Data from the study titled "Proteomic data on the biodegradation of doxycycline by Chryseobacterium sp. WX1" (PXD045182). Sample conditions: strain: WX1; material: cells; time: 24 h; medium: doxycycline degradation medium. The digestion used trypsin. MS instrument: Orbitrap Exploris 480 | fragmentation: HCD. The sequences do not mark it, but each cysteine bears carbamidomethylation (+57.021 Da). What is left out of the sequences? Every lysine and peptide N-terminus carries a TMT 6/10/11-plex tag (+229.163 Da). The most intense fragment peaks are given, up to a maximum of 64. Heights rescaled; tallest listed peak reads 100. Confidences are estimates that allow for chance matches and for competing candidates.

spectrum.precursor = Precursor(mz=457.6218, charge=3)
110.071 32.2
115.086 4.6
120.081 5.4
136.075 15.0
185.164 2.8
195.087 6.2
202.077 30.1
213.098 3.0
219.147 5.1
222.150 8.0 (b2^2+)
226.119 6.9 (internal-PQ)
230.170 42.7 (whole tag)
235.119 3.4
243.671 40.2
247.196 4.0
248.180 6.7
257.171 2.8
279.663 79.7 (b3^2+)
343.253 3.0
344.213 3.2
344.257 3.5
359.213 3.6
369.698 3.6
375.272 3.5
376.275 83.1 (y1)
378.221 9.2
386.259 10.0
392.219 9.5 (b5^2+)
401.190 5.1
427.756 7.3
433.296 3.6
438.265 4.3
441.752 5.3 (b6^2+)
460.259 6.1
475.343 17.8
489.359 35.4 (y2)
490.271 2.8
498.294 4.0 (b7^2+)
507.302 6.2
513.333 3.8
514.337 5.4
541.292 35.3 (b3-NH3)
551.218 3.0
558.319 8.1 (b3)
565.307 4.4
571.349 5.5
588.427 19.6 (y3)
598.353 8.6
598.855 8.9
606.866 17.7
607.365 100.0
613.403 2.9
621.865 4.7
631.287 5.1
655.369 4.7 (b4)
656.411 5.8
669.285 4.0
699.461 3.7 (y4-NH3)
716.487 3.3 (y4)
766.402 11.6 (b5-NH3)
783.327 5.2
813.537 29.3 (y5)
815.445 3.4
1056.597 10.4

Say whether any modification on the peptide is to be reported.
None to report.

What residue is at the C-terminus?
That is lysine (K).

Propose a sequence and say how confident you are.
1. GRDPQVLK, 99%

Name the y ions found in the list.
y1, y2, y3, y4 and y5.

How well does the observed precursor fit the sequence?
Calculated m/z 457.6222 implies an error of -0.8 ppm.

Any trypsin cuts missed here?
missed=1; after R2.

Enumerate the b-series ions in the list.
b2, b3, b4, b5, b6 and b7.